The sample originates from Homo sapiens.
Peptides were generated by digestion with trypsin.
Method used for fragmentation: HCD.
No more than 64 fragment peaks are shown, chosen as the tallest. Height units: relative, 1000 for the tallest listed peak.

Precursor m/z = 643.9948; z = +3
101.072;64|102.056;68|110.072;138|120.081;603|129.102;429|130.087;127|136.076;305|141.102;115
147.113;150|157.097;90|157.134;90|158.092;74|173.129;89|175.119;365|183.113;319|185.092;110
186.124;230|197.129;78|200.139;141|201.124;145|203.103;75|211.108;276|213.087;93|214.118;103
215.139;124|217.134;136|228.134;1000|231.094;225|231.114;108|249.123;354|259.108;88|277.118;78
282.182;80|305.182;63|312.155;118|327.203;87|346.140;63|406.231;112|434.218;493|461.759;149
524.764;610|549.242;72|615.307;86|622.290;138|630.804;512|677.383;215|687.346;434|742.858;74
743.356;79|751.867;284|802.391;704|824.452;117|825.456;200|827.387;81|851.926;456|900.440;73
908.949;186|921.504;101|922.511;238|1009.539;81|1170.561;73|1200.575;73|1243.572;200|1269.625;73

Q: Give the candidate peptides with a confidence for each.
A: INVTEIPDTLREDQMR - 0.99

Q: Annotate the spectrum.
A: 101.072: immonium Q, 102.056: immonium E, 158.092: y1-NH3, 173.129: VT-CO internal, 175.119: y1, 183.113: VT-H2O internal, 185.092: PD-CO internal, 186.124: NV-CO internal, 197.129: TL-H2O internal, 200.139: a2, 201.124: VT internal, 211.108: b2-NH3, 213.087: PD internal, 214.118: NV internal, 215.139: TL internal, 228.134: b2, 327.203: b3, 434.218: y3, 524.764: y8 2+, 549.242: y4, 622.290: y10-NH3 2+, 630.804: y10 2+, 687.346: y11 2+, 742.858: y12-H2O 2+, 743.356: y12-NH3 2+, 751.867: y12 2+, 802.391: y13 2+, 851.926: y14 2+, 900.440: y15-NH3 2+, 908.949: y15 2+, 1243.572: y10-NH3

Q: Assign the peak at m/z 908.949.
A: m/z 908.949: y15 2+, the last 15 residues (NVTEIPDTLREDQMR), charge 2+.